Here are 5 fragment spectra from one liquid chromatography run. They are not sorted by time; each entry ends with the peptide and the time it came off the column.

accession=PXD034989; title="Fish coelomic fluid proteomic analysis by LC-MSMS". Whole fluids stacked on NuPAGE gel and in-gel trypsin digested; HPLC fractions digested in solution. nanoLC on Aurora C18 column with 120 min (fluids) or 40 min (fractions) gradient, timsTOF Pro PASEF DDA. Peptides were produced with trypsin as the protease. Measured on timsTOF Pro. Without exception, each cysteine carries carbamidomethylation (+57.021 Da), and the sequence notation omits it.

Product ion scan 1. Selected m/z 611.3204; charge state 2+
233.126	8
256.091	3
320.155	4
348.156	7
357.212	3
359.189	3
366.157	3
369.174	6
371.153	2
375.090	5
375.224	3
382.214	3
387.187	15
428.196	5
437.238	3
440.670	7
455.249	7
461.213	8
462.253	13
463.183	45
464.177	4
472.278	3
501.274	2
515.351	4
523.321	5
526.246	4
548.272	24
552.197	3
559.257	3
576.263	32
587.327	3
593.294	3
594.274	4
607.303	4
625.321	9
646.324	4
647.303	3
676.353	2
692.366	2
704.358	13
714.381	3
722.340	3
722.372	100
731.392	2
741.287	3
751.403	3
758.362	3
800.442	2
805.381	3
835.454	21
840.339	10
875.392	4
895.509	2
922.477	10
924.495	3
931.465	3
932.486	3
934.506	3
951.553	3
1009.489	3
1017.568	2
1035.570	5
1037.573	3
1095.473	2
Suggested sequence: GELSLPYSDLK (prob. 0.99)
Interpreted peaks:
233.126	8 n/a
256.091	3 n/a
320.155	4 n/a
348.156	7 internal-PYS
357.212	3 y3-H2O
359.189	3 n/a
366.157	3 n/a
369.174	6 b4-H2O
371.153	2 n/a
375.090	5 n/a
375.224	3 y3
382.214	3 n/a
387.187	15 b4
428.196	5 n/a
437.238	3 n/a
440.670	7 n/a
455.249	7 n/a
461.213	8 n/a
462.253	13 y4
463.183	45 internal-PYSD
464.177	4 n/a
472.278	3 n/a
501.274	2 n/a
515.351	4 n/a
523.321	5 n/a
526.246	4 n/a
548.272	24 n/a
552.197	3 n/a
559.257	3 n/a
576.263	32 internal-PYSDL
587.327	3 n/a
593.294	3 n/a
594.274	4 n/a
607.303	4 y5-H2O
625.321	9 y5
646.324	4 n/a
647.303	3 n/a
676.353	2 n/a
692.366	2 n/a
704.358	13 y6-H2O
714.381	3 n/a
722.340	3 n/a
722.372	100 y6
731.392	2 n/a
741.287	3 n/a
751.403	3 n/a
758.362	3 n/a
800.442	2 n/a
805.381	3 n/a
835.454	21 y7
840.339	10 n/a
875.392	4 n/a
895.509	2 n/a
922.477	10 y8
924.495	3 n/a
931.465	3 n/a
932.486	3 n/a
934.506	3 n/a
951.553	3 n/a
1009.489	3 n/a
1017.568	2 y9-H2O
1035.570	5 y9
1037.573	3 n/a
1095.473	2 n/a
tR = 60.5 min

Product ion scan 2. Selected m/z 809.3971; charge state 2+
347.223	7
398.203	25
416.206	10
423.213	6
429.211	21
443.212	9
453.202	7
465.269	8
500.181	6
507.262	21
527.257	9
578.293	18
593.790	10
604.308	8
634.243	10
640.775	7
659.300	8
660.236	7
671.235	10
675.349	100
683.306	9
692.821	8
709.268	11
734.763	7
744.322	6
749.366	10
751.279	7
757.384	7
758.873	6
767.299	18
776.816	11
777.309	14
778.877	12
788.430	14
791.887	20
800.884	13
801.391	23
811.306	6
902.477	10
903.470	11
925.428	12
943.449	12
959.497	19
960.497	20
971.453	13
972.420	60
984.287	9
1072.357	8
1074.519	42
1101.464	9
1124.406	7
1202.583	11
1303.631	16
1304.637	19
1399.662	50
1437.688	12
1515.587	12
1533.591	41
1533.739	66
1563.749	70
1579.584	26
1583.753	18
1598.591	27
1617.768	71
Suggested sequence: SINTQDGNLPACLSK (prob. 0.99)
Interpreted peaks:
347.223	7 n/a
398.203	25 b4-H2O
416.206	10 n/a
423.213	6 n/a
429.211	21 n/a
443.212	9 n/a
453.202	7 n/a
465.269	8 n/a
500.181	6 n/a
507.262	21 y4
527.257	9 n/a
578.293	18 y5
593.790	10 n/a
604.308	8 n/a
634.243	10 n/a
640.775	7 n/a
659.300	8 b6
660.236	7 n/a
671.235	10 n/a
675.349	100 y6
683.306	9 n/a
692.821	8 n/a
709.268	11 n/a
734.763	7 n/a
744.322	6 n/a
749.366	10 n/a
751.279	7 n/a
757.384	7 n/a
758.873	6 n/a
767.299	18 n/a
776.816	11 n/a
777.309	14 n/a
778.877	12 n/a
788.430	14 y7
791.887	20 n/a
800.884	13 p-NH3++
801.391	23 p-NH3++ isotope
811.306	6 n/a
902.477	10 y8
903.470	11 n/a
925.428	12 b9-H2O
943.449	12 b9
959.497	19 y9
960.497	20 y9 isotope
971.453	13 n/a
972.420	60 n/a
984.287	9 n/a
1072.357	8 n/a
1074.519	42 y10
1101.464	9 n/a
1124.406	7 n/a
1202.583	11 y11
1303.631	16 y12
1304.637	19 y12 isotope
1399.662	50 y13-H2O
1437.688	12 n/a
1515.587	12 n/a
1533.591	41 n/a
1533.739	66 n/a
1563.749	70 n/a
1579.584	26 n/a
1583.753	18 n/a
1598.591	27 n/a
1617.768	71 n/a
tR = 42.1 min

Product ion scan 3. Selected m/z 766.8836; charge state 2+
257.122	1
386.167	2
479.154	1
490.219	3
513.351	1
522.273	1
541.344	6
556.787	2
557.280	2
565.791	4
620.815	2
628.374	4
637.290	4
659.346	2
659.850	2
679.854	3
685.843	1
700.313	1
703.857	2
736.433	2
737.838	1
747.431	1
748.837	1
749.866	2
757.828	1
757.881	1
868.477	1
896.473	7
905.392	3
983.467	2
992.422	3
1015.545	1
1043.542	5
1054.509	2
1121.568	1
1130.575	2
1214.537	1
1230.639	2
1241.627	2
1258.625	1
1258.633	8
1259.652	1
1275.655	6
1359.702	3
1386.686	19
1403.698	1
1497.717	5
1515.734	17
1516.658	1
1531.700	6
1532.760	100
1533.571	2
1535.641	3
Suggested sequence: RASLISHMFSQQQ (prob. 0.99)
Interpreted peaks:
257.122	1 y2-H2O
386.167	2 y3-NH3
479.154	1 n/a
490.219	3 y4
513.351	1 a5
522.273	1 b9++
541.344	6 b5
556.787	2 b10-H2O++
557.280	2 b10-NH3++
565.791	4 b10++
620.815	2 b11-H2O++
628.374	4 b6
637.290	4 y5
659.346	2 n/a
659.850	2 n/a
679.854	3 n/a
685.843	1 n/a
700.313	1 n/a
703.857	2 n/a
736.433	2 n/a
737.838	1 n/a
747.431	1 b7-H2O
748.837	1 n/a
749.866	2 n/a
757.828	1 n/a
757.881	1 p-H2O++
868.477	1 a8
896.473	7 b8
905.392	3 y7
983.467	2 n/a
992.422	3 y8
1015.545	1 a9
1043.542	5 b9
1054.509	2 n/a
1121.568	1 n/a
1130.575	2 b10
1214.537	1 n/a
1230.639	2 a11
1241.627	2 n/a
1258.625	1 n/a
1258.633	8 b11
1259.652	1 n/a
1275.655	6 n/a
1359.702	3 n/a
1386.686	19 b12
1403.698	1 n/a
1497.717	5 n/a
1515.734	17 n/a
1516.658	1 n/a
1531.700	6 n/a
1532.760	100 p
1533.571	2 n/a
1535.641	3 n/a
tR = 41.6 min

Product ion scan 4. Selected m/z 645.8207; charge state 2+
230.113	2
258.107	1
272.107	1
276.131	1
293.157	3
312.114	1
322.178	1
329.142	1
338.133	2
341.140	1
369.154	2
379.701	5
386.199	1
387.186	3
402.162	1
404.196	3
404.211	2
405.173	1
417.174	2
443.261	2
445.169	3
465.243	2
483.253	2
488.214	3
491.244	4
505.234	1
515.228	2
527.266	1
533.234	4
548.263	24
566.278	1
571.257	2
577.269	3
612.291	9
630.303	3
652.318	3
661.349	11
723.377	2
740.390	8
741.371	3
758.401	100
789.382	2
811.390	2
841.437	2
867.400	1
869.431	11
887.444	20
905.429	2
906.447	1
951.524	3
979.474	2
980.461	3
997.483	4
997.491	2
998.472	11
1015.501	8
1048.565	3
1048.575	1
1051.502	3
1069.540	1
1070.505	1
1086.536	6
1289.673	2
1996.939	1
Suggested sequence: GFAQEPLGSQEK (prob. 0.99)
Interpreted peaks:
230.113	2 internal-QE-CO
258.107	1 internal-QE
272.107	1 n/a
276.131	1 b3
293.157	3 n/a
312.114	1 n/a
322.178	1 n/a
329.142	1 internal-AQE
338.133	2 n/a
341.140	1 n/a
369.154	2 n/a
379.701	5 y7++
386.199	1 y3-H2O
387.186	3 y3-NH3
402.162	1 internal-GSQE
404.196	3 b4
404.211	2 y3
405.173	1 n/a
417.174	2 n/a
443.261	2 n/a
445.169	3 n/a
465.243	2 n/a
483.253	2 internal-PLGSQ
488.214	3 n/a
491.244	4 y4
505.234	1 n/a
515.228	2 b5-H2O
527.266	1 n/a
533.234	4 b5
548.263	24 y5
566.278	1 n/a
571.257	2 n/a
577.269	3 n/a
612.291	9 n/a
630.303	3 n/a
652.318	3 n/a
661.349	11 y6
723.377	2 n/a
740.390	8 y7-H2O
741.371	3 y7-NH3
758.401	100 y7
789.382	2 n/a
811.390	2 n/a
841.437	2 n/a
867.400	1 n/a
869.431	11 n/a
887.444	20 y8
905.429	2 n/a
906.447	1 n/a
951.524	3 n/a
979.474	2 n/a
980.461	3 n/a
997.483	4 n/a
997.491	2 y9-H2O
998.472	11 n/a
1015.501	8 n/a
1048.565	3 n/a
1048.575	1 n/a
1051.502	3 n/a
1069.540	1 n/a
1070.505	1 n/a
1086.536	6 y10
1289.673	2 n/a
1996.939	1 n/a
tR = 28.4 min

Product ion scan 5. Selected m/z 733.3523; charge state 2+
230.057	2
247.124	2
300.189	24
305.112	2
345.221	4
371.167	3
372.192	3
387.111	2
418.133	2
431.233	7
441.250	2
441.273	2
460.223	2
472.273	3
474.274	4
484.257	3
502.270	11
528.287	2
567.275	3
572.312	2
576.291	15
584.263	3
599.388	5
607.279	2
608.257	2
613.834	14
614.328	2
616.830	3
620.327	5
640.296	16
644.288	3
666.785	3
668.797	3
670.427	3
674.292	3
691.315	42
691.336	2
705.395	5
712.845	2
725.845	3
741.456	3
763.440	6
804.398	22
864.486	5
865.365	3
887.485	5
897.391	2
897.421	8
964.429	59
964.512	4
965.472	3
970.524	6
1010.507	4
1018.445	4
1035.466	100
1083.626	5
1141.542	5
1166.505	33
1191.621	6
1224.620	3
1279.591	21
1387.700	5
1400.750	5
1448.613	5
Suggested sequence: SVLMACLDCAAVR (prob. 0.99)
Interpreted peaks:
230.057	2 n/a
247.124	2 n/a
300.189	24 b3
305.112	2 n/a
345.221	4 y3
371.167	3 n/a
372.192	3 n/a
387.111	2 n/a
418.133	2 internal-DCAA
431.233	7 b4
441.250	2 n/a
441.273	2 n/a
460.223	2 n/a
472.273	3 n/a
474.274	4 a5
484.257	3 b5-H2O
502.270	11 b5
528.287	2 n/a
567.275	3 n/a
572.312	2 n/a
576.291	15 y5
584.263	3 n/a
599.388	5 n/a
607.279	2 n/a
608.257	2 n/a
613.834	14 n/a
614.328	2 n/a
616.830	3 n/a
620.327	5 n/a
640.296	16 y11++
644.288	3 b6-H2O
666.785	3 n/a
668.797	3 n/a
670.427	3 n/a
674.292	3 y6-NH3
691.315	42 y6
691.336	2 n/a
705.395	5 n/a
712.845	2 n/a
725.845	3 n/a
741.456	3 n/a
763.440	6 n/a
804.398	22 y7
864.486	5 n/a
865.365	3 n/a
887.485	5 n/a
897.391	2 n/a
897.421	8 n/a
964.429	59 y8
964.512	4 n/a
965.472	3 n/a
970.524	6 n/a
1010.507	4 n/a
1018.445	4 y9-NH3
1035.466	100 y9
1083.626	5 n/a
1141.542	5 n/a
1166.505	33 y10
1191.621	6 n/a
1224.620	3 n/a
1279.591	21 y11
1387.700	5 n/a
1400.750	5 n/a
1448.613	5 n/a
tR = 61.5 min